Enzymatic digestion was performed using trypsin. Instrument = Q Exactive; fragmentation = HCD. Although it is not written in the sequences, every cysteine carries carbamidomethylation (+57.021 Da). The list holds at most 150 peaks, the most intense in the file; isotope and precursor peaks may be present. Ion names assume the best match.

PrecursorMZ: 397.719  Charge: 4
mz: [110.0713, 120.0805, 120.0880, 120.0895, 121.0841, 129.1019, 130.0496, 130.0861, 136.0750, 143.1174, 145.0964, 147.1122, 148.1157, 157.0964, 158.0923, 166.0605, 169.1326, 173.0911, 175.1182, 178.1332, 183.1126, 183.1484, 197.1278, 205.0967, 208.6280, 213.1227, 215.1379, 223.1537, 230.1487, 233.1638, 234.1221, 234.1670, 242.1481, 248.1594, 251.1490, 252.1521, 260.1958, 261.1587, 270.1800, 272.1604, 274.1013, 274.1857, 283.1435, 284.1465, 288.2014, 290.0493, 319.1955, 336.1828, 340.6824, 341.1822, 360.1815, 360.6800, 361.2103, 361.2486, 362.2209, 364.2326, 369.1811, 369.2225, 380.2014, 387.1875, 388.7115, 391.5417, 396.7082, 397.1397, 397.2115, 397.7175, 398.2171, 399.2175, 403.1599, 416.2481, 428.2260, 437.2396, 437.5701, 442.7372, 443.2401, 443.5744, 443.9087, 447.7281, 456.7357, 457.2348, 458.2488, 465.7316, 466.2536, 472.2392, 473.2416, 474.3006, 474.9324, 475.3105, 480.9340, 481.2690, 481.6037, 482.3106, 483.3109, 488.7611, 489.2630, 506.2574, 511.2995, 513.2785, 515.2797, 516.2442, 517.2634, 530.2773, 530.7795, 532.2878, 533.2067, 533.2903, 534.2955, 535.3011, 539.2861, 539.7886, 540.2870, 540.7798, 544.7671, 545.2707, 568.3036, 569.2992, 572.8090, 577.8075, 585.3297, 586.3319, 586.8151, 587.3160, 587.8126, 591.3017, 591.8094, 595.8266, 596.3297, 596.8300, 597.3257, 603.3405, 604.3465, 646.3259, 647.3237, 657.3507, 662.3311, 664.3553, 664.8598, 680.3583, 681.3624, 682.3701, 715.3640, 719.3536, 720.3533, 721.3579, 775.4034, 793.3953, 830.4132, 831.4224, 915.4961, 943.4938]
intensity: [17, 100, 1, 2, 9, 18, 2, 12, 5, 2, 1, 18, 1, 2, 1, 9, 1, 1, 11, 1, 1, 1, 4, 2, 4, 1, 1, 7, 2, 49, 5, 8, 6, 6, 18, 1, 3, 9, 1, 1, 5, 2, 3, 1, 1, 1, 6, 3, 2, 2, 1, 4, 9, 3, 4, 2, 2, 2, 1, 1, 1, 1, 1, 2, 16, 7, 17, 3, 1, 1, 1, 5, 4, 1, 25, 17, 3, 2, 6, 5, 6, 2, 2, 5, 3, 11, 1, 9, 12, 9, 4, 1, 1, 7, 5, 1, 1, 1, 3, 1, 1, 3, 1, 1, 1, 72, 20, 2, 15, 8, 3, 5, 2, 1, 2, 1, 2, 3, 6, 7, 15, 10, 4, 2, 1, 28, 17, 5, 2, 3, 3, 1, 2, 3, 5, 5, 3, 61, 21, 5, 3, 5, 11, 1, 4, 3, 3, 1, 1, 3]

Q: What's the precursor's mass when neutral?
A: It comes to 1586.847 Da, via (m/z − 1.00728) × 4.

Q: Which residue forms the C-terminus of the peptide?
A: Lysine, symbol K.

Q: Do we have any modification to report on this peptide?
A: No, none.

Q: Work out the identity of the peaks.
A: 110.0713 [immonium H]; 120.0805 [immonium F]; 121.0841 [immonium F 13C]; 129.1019 [y1-H2O]; 130.0861 [y1-NH3]; 136.0750 [immonium Y]; 145.0964 [AT-CO internal]; 147.1122 [y1]; 148.1157 [y1 13C]; 173.0911 [AT internal]; 197.1278 [LT-H2O internal]; 208.6280 [y4++]; 215.1379 [LT internal]; 223.1537 [IH-CO internal]; 230.1487 [y2-H2O]; 233.1638 [a2]; 234.1670 [a2 13C]; 248.1594 [y2]; 251.1490 [IH internal]; 252.1521 [IH internal 13C]; 261.1587 [b2]; 319.1955 [y3]; 364.2326 [IHL internal]; 380.2014 [b3-H2O]; 391.5417 [b10+++]; 397.7175 [precursor++++]; 416.2481 [y4]; 443.2401 [y12+++]; 443.5744 [y12+++ 13C]; 443.9087 [y12+++ 13C2]; 466.2536 [b7++]; 480.9340 [y13+++]; 481.2690 [y13+++ 13C]; 481.6037 [y13+++ 13C2]; 488.7611 [y9++]; 489.2630 [y9++ 13C]; 511.2995 [b4]; 530.2773 [y10-H2O++]; 530.7795 [y10-H2O++ 13C]; 539.2861 [y10++]; 539.7886 [y10++ 13C]; 540.2870 [y10++ 13C2]; 577.8075 [b10-H2O++]; 586.8151 [b10++]; 587.3160 [b10++ 13C]; 587.8126 [b10++ 13C2]; 595.8266 [y11++]; 596.3297 [y11++ 13C]; 596.8300 [y11++ 13C2]; 657.3507 [y7]; 664.3553 [y12++]; 664.8598 [y12++ 13C]; 775.4034 [b6]

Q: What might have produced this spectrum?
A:
#1 FIHLTYRPSGPATK | very likely